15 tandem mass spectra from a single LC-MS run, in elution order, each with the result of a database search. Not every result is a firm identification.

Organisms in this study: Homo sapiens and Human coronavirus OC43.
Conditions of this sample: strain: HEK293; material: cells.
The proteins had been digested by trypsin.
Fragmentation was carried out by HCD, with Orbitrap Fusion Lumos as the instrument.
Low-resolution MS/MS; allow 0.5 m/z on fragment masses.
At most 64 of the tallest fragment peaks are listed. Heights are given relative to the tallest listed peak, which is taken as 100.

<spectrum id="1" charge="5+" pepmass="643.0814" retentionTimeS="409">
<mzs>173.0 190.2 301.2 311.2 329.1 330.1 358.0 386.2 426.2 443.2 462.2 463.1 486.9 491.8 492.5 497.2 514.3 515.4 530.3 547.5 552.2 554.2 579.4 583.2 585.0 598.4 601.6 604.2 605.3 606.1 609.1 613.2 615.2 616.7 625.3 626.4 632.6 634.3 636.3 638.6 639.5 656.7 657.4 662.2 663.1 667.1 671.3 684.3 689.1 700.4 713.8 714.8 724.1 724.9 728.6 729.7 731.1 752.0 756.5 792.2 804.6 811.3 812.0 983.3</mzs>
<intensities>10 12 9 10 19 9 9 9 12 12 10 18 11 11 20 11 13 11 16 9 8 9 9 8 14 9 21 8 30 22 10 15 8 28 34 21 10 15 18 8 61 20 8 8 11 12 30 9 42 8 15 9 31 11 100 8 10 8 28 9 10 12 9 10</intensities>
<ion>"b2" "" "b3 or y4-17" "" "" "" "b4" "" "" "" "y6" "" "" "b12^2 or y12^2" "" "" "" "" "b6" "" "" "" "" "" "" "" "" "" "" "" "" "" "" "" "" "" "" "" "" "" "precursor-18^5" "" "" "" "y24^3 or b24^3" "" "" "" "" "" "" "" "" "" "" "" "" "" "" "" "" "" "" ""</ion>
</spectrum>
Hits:
1. DGQGTAGGHGSGGGQRPGGGHGSGGGQGPGDGHGSGGGK at M+1: 75%
2. DGQGTAGGHGSGGGQRPGGGHGSGGGQ[+0.9840]GPGDGHGSGGGK: 10%
The 1 Da shift has two readings: isotope or deamidation.
Species: Homo sapiens
Observed mass: 3210.371 Da (M+1 peak)

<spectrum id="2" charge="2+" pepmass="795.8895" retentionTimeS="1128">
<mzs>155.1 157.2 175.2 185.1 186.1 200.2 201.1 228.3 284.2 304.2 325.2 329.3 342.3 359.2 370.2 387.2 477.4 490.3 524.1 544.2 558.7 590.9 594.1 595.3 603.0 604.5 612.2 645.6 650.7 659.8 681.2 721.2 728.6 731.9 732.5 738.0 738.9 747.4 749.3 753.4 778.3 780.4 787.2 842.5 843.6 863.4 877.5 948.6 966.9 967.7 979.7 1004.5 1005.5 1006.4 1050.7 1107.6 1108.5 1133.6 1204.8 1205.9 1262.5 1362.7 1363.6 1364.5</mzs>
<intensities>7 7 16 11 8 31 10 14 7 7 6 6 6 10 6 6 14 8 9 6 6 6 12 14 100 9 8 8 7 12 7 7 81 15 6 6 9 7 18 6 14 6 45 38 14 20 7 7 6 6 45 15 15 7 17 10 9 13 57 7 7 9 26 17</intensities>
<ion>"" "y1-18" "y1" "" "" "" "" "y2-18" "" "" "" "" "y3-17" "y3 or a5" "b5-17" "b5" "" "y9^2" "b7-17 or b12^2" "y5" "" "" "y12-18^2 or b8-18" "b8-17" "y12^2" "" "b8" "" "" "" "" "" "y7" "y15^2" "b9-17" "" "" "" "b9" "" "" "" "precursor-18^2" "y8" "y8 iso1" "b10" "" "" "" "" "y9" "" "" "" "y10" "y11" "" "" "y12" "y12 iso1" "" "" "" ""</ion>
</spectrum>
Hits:
1. AGGSNPGAHNPSANLAR: 99%
Calculated monoisotopic mass: 1589.7659 Da
Bond coverage: 9 of 16
Species: Homo sapiens
Observed mass: 1589.764 Da

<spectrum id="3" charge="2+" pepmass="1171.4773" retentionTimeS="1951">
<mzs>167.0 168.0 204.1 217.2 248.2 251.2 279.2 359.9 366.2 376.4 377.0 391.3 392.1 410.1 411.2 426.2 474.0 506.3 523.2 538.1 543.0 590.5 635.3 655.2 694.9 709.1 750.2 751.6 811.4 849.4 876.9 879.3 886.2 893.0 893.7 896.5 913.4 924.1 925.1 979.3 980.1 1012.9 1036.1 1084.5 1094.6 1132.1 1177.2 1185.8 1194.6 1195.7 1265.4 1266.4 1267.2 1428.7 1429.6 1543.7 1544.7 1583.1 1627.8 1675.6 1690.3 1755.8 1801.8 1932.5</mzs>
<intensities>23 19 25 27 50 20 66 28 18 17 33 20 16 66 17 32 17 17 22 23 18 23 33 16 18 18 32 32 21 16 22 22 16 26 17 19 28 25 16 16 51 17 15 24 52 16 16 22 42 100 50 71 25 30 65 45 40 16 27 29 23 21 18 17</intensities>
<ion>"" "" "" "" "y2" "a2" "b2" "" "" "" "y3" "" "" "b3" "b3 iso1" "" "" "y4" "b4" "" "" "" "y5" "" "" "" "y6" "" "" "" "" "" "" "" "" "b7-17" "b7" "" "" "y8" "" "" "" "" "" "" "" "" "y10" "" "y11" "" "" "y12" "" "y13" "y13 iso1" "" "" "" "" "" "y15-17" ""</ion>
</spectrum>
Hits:
1. YDMLQM[+15.9949]DYATNTQDEEETK at M+1: 99%
Calculated monoisotopic mass: 2339.9410 Da
Bond coverage: 13 of 18
Species: Homo sapiens
Observed mass: 2340.940 Da (M+1 peak)

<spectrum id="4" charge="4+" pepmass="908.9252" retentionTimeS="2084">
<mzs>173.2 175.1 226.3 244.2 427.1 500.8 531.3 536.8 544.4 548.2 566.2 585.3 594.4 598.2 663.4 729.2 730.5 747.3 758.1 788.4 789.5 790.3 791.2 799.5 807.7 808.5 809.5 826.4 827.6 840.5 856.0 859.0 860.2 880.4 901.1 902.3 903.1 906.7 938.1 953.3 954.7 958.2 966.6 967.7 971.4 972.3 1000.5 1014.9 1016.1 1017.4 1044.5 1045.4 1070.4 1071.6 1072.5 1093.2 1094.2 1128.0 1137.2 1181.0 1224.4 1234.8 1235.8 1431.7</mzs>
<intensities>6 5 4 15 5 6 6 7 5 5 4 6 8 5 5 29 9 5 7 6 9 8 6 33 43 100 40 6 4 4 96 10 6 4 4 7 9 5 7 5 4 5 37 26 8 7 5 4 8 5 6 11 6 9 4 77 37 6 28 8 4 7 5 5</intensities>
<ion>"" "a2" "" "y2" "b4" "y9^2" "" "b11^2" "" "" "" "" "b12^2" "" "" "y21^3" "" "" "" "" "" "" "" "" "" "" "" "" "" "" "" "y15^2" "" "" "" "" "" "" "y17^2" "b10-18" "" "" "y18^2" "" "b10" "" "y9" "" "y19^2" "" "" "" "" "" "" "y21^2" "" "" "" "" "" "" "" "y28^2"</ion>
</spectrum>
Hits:
1. SDSHGLSSSLTDSSSPGVGASC[+57.0215]RPSSQ[+0.9840]PIMSQSLPK: 75%
Observed mass: 3631.672 Da

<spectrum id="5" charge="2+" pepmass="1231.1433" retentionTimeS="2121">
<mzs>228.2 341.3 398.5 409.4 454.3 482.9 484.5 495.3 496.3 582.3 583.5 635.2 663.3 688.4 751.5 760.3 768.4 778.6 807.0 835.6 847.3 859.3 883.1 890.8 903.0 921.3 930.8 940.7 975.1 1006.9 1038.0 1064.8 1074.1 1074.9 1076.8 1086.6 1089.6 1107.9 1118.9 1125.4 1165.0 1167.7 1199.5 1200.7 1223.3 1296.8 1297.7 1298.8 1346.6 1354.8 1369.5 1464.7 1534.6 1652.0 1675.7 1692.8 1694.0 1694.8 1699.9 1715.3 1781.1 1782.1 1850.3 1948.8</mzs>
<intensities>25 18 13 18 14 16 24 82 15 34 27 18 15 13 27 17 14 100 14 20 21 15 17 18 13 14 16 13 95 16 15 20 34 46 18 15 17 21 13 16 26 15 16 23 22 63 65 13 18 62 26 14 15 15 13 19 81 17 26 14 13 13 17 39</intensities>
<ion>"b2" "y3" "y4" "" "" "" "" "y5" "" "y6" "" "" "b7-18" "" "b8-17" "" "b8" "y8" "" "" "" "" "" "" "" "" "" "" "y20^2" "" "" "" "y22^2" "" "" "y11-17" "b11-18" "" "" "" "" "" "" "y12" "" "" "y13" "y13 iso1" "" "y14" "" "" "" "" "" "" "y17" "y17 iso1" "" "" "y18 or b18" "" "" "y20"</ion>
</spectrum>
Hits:
1. NLSPTPASPNQGPPPQ[+0.9840]VPVSPGPPK: 90%
Calculated monoisotopic mass: 2460.2649 Da
Bond coverage: 12 of 24
Species: Homo sapiens
Observed mass: 2460.272 Da

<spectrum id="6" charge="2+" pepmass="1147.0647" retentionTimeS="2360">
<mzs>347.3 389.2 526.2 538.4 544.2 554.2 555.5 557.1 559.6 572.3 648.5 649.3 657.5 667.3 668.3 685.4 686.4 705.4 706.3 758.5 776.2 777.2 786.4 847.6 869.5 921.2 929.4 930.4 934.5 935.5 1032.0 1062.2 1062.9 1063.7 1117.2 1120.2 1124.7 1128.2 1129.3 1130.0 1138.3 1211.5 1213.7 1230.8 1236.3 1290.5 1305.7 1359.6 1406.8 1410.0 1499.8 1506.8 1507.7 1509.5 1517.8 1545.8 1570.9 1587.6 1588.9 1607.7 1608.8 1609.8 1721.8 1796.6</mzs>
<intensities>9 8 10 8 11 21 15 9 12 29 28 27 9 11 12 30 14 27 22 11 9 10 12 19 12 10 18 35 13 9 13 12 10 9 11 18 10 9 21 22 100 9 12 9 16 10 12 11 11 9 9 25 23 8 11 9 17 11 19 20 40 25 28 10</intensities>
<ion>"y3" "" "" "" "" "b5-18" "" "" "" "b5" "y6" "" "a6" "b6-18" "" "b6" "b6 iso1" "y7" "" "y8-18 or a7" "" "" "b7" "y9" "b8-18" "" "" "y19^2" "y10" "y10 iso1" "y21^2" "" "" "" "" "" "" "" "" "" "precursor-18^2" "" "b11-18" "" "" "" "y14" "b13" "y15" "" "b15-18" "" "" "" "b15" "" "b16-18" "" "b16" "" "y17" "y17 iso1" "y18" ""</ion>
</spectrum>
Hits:
1. ETGFHLTTTNQ[+0.9840]GASAAGPGFSLK: 65%
2. ETGFHLTTTN[+0.9840]QGASAAGPGFSLK: 25%
The fragments leave the site open.
Observed mass: 2292.115 Da

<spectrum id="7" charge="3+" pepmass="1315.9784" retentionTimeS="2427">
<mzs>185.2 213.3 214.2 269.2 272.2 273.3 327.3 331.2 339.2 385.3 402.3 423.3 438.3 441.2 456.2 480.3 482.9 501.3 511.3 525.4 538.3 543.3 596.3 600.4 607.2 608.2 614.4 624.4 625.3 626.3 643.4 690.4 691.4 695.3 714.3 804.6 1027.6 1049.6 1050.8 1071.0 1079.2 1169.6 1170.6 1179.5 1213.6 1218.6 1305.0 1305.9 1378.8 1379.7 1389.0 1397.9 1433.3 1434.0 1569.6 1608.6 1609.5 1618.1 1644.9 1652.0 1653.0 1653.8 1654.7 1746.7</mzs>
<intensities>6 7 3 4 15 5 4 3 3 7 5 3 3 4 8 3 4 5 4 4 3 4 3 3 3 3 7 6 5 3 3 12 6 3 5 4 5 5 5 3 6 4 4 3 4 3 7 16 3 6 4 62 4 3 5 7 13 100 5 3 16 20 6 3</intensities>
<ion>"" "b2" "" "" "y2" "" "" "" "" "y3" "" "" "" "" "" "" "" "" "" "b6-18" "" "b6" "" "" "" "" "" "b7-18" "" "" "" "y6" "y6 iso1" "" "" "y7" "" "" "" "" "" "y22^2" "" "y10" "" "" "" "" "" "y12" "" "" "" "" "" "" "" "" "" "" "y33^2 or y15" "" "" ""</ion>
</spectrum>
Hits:
1. IVVGSSVAPGNTAPSPSSPTSPTSDATTSLEMN[+0.9840]NPHAIPR: 45%
2. IVVGSSVAPGNTAPSPSSPTSPTSDATTSLEMNN[+0.9840]PHAIPR: 15%
3. IVVGSSVAPGN[+0.9840]TAPSPSSPTSPTSDATTSLEMNNPHAIPR: 5%
4. IVVGSSVAPGNTAPSPSSPTSPTSDATTSLEMNNPHAIPR at M+1: 5%
Observed mass: 3944.913 Da

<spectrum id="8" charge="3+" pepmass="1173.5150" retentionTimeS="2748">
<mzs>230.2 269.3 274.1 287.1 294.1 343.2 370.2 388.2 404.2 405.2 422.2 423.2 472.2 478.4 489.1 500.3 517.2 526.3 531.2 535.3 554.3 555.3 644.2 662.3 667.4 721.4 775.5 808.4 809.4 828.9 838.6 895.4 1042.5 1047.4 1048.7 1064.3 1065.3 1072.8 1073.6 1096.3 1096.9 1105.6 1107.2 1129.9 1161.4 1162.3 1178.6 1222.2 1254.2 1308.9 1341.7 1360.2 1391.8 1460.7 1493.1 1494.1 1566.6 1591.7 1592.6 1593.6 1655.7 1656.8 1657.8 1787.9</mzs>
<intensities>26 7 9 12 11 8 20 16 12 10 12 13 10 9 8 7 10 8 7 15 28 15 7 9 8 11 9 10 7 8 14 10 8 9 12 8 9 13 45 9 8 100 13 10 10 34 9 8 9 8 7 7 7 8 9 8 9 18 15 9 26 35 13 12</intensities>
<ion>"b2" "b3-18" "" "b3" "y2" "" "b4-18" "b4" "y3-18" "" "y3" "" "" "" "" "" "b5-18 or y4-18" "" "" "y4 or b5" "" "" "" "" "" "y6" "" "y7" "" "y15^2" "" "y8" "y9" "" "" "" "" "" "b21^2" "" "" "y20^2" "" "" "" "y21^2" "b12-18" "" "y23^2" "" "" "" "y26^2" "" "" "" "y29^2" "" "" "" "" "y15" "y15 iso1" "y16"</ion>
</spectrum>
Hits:
1. NDGTFSDTSSAIIPSTHMPDAN[+0.9840]SEFSSGEIQM[+15.9949]K: 85%
Calculated monoisotopic mass: 3517.5137 Da
Bond coverage: 16 of 32
Species: Homo sapiens
Observed mass: 3517.523 Da

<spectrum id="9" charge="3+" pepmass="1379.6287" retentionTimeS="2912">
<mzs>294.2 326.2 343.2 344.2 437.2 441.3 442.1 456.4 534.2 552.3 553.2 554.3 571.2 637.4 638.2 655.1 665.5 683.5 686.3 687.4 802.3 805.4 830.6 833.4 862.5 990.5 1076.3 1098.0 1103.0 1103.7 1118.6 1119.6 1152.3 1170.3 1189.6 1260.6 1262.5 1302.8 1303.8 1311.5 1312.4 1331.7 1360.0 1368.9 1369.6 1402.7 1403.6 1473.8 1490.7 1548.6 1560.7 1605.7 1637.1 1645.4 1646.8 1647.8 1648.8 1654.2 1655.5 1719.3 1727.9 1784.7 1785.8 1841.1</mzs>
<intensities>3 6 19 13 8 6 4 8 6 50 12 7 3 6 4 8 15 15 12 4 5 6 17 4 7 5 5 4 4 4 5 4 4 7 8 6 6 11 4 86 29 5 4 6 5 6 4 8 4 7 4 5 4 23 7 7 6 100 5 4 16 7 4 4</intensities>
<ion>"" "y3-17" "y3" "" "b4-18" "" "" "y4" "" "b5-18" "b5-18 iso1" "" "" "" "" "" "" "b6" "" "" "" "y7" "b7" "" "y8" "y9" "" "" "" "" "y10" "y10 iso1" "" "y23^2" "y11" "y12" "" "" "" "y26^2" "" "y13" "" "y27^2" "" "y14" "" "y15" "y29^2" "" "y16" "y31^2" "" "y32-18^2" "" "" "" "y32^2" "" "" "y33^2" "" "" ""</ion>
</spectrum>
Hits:
1. EPLDDLFPN[+0.9840]DEDDPGQGIQQQHSSAAAAAQQGGYEIPAR: 45%
2. EPLDDLFPNDEDDPGQ[+0.9840]GIQQQHSSAAAAAQQGGYEIPAR: 15%
3. EPLDDLFPNDEDDPGQGIQQ[+0.9840]QHSSAAAAAQQGGYEIPAR: 10%
4. EPLDDLFPNDEDDPGQGIQ[+0.9840]QQHSSAAAAAQQGGYEIPAR: 10%
The fragments leave the site open.
Observed mass: 4135.864 Da

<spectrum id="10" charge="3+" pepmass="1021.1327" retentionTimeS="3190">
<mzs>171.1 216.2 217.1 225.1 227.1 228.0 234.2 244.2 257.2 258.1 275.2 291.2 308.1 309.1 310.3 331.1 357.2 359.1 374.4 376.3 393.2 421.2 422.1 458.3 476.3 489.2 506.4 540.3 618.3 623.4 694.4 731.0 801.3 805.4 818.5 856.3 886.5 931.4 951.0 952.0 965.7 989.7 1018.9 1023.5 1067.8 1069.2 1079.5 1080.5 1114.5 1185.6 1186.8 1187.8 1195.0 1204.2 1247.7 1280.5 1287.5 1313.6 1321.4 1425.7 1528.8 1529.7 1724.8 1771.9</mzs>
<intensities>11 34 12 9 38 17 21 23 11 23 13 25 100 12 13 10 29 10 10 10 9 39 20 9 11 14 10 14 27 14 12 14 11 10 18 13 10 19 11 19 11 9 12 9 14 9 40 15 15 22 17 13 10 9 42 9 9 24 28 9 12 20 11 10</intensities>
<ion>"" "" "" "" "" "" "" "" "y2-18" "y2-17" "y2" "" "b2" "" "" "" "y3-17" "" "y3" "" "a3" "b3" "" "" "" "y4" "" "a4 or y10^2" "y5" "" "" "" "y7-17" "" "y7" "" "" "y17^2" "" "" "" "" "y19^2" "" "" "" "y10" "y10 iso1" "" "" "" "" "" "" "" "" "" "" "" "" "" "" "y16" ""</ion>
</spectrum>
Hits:
1. C[+57.0215]M[+15.9949]LFSSALVSSHSDNESLGGFSIEDVQK at M+1: 35%
2. C[+57.0215]M[+15.9949]LFSSALVSSHSDN[+0.9840]ESLGGFSIEDVQK: 15%
The 1 Da shift has two readings: isotope or deamidation.
Observed mass: 3060.376 Da (M+1 peak)

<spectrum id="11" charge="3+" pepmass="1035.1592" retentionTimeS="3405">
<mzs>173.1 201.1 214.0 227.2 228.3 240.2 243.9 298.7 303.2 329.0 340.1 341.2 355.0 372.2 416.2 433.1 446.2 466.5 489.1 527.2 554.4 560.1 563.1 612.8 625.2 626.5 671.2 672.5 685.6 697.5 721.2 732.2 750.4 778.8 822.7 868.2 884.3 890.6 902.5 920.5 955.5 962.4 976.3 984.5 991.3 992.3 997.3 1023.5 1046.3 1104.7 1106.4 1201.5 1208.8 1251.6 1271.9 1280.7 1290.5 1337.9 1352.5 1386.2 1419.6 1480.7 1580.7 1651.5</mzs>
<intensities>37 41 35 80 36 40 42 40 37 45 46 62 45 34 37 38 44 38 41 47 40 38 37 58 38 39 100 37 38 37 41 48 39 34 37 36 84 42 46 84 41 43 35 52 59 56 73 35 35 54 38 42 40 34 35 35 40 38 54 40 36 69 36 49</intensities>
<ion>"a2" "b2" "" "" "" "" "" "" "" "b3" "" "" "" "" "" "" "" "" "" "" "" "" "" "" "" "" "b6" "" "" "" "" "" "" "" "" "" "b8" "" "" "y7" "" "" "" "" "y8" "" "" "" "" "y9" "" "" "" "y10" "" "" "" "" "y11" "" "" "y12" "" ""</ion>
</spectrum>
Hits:
1. AEQQDVNVNPEITALQTM[+15.9949]LAEC[+57.0215]QENLK at M+1: 80%
2. AEQQDVNVN[+0.9840]PEITALQTM[+15.9949]LAEC[+57.0215]QENLK: 5%
The 1 Da shift has two readings: isotope or deamidation.
Species: Homo sapiens
Observed mass: 3102.456 Da (M+1 peak)

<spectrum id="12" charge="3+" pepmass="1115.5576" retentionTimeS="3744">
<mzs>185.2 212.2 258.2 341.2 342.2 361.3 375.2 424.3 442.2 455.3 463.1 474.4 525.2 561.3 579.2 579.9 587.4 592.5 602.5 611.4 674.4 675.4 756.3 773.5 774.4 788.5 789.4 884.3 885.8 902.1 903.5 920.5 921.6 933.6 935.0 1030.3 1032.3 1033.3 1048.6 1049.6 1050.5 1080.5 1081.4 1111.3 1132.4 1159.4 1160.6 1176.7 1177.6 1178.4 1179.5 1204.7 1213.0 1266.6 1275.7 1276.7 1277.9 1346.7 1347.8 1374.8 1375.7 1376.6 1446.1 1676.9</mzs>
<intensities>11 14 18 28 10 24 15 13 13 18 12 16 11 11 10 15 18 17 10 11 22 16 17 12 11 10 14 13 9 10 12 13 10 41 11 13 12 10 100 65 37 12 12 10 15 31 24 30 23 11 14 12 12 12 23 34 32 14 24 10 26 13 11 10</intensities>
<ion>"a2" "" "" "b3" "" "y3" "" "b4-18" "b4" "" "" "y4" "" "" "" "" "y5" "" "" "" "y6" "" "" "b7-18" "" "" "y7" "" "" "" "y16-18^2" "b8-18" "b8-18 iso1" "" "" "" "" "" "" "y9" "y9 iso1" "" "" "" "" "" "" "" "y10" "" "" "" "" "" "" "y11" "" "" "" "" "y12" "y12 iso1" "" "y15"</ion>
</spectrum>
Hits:
1. LVQTYSVFPNQDEM[+15.9949]SDVVVQPYN[+0.9840]SLLTLK: 70%
2. LVQTYSVFPNQDEM[+15.9949]SDVVVQ[+0.9840]PYNSLLTLK: 5%
The fragments leave the site open.
Observed mass: 3343.651 Da

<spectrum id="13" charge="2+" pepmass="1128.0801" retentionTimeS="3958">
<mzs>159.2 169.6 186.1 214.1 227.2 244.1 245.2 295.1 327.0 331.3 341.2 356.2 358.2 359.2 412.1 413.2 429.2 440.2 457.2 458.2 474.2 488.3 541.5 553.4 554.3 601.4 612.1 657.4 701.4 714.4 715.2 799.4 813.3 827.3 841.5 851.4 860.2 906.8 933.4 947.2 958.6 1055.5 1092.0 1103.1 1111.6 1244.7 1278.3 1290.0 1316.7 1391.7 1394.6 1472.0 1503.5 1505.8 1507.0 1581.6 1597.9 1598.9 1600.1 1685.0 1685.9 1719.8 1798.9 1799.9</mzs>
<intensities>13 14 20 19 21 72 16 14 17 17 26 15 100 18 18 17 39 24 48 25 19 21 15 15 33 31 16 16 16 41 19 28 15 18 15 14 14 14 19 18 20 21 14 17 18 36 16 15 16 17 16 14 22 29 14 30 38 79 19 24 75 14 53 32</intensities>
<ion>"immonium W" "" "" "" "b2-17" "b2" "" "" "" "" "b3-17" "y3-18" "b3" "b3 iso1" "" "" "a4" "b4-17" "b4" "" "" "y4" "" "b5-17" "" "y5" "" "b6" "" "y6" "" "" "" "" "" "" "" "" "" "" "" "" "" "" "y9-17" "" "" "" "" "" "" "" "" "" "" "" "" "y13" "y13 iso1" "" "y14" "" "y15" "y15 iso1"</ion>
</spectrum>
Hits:
1. DQNVLSPVNC[+57.0215]WN[+0.9840]LLLNQVK: 50%
2. DQNVLSPVN[+0.9840]C[+57.0215]WNLLLNQVK: 35%
3. DQNVLSPVNC[+57.0215]WNLLLNQVK at M+1: 5%
Observed mass: 2254.146 Da

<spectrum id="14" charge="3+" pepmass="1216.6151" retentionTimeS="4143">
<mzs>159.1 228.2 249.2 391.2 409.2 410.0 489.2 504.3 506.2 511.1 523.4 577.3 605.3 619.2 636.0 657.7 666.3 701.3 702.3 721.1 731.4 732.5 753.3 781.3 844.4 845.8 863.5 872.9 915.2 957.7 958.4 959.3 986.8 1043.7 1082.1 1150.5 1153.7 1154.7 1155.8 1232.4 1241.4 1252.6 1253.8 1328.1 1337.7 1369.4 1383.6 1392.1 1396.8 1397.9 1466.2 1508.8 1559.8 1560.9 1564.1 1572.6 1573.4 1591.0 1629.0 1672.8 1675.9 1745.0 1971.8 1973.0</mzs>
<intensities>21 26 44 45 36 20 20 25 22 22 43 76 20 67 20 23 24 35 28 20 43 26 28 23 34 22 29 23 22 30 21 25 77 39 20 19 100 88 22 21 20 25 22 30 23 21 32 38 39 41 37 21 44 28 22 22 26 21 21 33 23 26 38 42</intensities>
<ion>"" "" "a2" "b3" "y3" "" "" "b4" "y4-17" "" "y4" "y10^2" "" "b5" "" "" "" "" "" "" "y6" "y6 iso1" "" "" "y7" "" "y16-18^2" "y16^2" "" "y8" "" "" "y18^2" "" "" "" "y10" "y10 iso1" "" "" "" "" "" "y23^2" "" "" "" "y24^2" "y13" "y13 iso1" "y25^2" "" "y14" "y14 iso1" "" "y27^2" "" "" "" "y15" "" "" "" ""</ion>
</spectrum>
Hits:
1. LYNLDVFQYELYN[+0.9840]PMALYGSVPVLLAHNPHR: 50%
2. LYNLDVFQ[+0.9840]YELYNPMALYGSVPVLLAHNPHR: 15%
3. LYNLDVFQYELYNPMALYGSVPVLLAHNPHR at M+1: 5%
Observed mass: 3646.823 Da

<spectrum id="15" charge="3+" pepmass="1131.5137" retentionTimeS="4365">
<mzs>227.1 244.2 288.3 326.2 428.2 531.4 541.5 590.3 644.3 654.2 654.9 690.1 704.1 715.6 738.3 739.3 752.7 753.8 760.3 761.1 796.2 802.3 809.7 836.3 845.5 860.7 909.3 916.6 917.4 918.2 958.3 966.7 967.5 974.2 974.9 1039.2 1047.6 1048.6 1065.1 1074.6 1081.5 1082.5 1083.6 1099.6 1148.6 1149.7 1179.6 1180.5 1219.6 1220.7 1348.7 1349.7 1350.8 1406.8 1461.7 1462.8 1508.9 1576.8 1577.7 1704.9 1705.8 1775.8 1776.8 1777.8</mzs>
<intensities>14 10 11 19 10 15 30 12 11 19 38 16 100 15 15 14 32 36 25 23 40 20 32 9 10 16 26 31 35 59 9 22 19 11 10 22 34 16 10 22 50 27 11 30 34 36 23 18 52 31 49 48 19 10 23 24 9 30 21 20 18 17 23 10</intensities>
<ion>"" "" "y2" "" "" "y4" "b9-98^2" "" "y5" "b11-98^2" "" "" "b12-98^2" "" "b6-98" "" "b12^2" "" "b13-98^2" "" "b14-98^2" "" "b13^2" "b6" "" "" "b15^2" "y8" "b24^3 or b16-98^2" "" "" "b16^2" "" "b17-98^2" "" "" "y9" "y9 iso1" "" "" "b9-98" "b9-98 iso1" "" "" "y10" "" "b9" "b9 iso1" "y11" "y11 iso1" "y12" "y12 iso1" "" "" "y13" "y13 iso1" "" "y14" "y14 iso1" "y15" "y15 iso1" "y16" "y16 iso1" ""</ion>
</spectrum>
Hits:
1. S[+79.9663]FNNHRPMDPEVIAQDIEATMNSALNELR: 95%
Calculated monoisotopic mass: 3391.5326 Da
Bond coverage: 15 of 28
Species: Homo sapiens
Observed mass: 3391.519 Da